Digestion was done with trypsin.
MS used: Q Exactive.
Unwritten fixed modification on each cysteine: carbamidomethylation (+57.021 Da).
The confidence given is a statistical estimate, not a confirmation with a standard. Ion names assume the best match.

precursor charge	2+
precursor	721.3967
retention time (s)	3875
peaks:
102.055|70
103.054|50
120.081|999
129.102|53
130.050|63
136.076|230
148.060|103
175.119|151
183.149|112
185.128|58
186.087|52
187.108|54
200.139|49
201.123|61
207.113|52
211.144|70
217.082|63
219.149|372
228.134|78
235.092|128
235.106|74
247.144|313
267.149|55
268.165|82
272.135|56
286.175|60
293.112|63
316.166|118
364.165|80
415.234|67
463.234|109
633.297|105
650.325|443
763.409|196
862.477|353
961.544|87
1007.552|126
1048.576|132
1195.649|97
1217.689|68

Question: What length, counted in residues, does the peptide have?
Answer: The peptide is 12 residues long.

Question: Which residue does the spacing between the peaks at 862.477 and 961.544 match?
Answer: The spacing comes out at 99.067. That corresponds to valine (V), residue mass 99.068.

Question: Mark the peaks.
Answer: 120.081 imm F, 136.076 imm Y, 175.119 y1, 183.149 internal-IP-CO, 187.108 internal-SV, 207.113 internal-FS-CO, 211.144 internal-IP, 219.149 a2, 235.106 internal-FS, 247.144 b2, 268.165 internal-SVV-H2O, 272.135 y2-NH3, 286.175 internal-SVV, 463.234 b4-H2O, 633.297 y5-NH3, 650.325 y5, 763.409 y6, 862.477 y7, 961.544 y8, 1048.576 y9, 1195.649 y10

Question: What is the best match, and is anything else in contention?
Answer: VFFSVVIPTYNR
Reliability: near certain

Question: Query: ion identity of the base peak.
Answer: Ion imm F is the peak at m/z 120.081: the immonium ion of phenylalanine.

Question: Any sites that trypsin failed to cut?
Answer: There are none.

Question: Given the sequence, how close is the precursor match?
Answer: Error +1.6 ppm vs. calculated m/z 721.3955.